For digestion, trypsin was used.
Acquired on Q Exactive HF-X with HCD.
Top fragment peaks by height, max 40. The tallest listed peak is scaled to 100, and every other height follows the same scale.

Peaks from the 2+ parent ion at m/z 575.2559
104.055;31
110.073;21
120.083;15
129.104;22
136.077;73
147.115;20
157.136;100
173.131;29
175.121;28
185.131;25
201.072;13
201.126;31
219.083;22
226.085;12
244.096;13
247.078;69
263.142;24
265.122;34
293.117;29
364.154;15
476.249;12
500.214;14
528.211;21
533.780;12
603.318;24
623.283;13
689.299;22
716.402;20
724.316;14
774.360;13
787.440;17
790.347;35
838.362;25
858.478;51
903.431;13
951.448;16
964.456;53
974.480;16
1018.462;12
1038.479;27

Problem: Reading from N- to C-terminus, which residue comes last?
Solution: Phenylalanine, i.e. F.

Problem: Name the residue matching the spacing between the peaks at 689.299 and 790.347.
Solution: Observed 101.048, residue mass 101.048, matched to threonine (T).

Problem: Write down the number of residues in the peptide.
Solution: Residues: 10.

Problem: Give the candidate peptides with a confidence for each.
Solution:
  MDITSDSHPF, probability 99%

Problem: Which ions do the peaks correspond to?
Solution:
- immonium M, 104.055
- immonium H, 110.073
- immonium F, 120.083
- a2, 219.083
- b2, 247.078
- y2, 263.142
- y6, 689.299
- y7, 790.347
- y8, 903.431
- y9, 1018.462